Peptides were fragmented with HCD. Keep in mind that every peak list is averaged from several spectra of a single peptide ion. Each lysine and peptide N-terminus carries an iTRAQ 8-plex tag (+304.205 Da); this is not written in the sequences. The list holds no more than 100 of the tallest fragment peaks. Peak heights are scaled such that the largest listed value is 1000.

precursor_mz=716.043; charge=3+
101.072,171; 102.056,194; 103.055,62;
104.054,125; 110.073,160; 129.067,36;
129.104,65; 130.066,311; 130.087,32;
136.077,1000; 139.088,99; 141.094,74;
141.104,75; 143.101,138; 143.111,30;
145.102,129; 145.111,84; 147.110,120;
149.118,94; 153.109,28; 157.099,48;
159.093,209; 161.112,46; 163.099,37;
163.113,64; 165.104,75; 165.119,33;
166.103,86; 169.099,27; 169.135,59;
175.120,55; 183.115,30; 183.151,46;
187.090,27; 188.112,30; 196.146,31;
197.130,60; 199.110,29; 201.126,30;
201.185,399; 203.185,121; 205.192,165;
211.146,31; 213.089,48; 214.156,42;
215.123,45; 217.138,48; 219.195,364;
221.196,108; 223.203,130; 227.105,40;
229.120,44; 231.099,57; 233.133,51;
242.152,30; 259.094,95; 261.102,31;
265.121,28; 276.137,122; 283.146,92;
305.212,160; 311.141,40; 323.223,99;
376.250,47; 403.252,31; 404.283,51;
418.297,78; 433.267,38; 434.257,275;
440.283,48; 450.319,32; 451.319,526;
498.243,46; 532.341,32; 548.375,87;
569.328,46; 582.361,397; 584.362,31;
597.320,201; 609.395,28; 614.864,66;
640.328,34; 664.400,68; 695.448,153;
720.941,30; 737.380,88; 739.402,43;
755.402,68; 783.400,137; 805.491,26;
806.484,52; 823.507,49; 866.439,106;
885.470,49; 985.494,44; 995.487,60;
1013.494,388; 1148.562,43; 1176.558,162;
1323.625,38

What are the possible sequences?
EYWTEYFQIMK [0.99]

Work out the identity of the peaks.
451.319 [y_1] | 582.361 [y_2] | 695.448 [y_3] | 823.507 [y_4] | 434.257 [b_1] | 597.320 [b_2] | 783.400 [b_3] | 1013.494 [b_5] | 1176.558 [b_6] | 1323.625 [b_7] | 805.491 [y_4-H2O] | 806.484 [y_4-NH3] | 866.439 [b_4-H2O] | 995.487 [b_5-H2O] | 569.328 [a_2] | 755.402 [a_3] | 985.494 [a_5] | 1148.562 [a_6] | 101.072 [imm. Q] | 102.056 [imm. E] | 104.054 [imm. M] | 136.077 [imm. Y] | 159.093 [imm. W] | 305.212 [whole tag]